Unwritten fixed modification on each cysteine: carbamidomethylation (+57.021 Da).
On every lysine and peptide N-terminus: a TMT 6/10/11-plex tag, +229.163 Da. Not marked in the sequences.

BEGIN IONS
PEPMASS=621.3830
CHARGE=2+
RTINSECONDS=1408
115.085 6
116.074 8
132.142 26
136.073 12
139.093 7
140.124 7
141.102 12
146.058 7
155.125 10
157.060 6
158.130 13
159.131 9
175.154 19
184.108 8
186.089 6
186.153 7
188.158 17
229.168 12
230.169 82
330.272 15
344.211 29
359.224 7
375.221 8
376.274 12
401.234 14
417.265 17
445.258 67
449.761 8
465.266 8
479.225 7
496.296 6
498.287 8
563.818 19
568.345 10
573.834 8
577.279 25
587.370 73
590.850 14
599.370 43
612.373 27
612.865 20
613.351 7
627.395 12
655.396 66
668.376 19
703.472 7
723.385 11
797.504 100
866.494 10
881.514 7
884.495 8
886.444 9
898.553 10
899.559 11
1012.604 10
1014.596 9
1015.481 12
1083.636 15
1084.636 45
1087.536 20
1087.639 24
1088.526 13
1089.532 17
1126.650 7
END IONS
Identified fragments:
mz,ion
376.274,y1
587.370,y3
797.504,y5
898.553,y6
344.211,b1
445.258,b2
655.396,b4
866.494,b6
417.265,a2
612.373,parent-H2O++
612.865,parent-NH3++
230.169,cleaved tag
899.559,y6 isotope
Candidates, best first:
1. NTPLPNK 80%

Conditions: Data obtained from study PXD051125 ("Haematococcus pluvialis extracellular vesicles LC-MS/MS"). Conditions of this sample: organism: Haematococcus pluvialis; material: extracellular vesicles from culture medium; treatment: high light (350 µmol/m2/s) and sodium acetate (45 mM) stress; extract: exosome protein extraction kit, tryptic peptides; method: TMT labelling, HPLC fractionation, LC-MS/MS. Cleavage enzyme: trypsin.